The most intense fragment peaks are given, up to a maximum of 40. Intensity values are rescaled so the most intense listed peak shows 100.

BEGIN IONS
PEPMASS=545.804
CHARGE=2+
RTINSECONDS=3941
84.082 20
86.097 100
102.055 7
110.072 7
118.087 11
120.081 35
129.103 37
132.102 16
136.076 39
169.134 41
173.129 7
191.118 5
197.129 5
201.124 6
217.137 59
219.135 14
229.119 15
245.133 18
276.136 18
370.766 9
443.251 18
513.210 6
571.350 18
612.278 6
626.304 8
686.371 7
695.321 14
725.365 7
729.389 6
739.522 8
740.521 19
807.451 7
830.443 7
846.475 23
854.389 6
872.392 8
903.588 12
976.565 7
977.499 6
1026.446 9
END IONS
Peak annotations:
84.082  immonium K-NH3
86.097  immonium L/I
102.055  immonium E
118.087  y1
120.081  immonium F
169.134  internal PV-CO
197.129  internal PV
217.137  a2
229.119  y2-H2O
245.133  b2
276.136  internal FQ
443.251  y4
571.350  y5
846.475  y7
Best hit: IMFQKPVEV
Estimated confidence: 99%
Modifications: none
Molecular formula: C51H83N11O13S
Matched intensity: 58%
Backbone bonds with an ion: 4 of 8
Source protein: Acyl-coenzyme A thioesterase 9, mitochondrial (ACOT9, Q9Y305)
Location: 343-351
Taxon: Homo sapiens
Observed mass: 1089.593 Da
Order not shown by the fragments: I1-M2, F3-Q4, P6-E8

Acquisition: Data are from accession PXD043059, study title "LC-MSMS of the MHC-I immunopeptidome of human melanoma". In terms of species, the sample is from Homo sapiens. Enzyme field: none; sample not digested. Which instrument? orbitrap.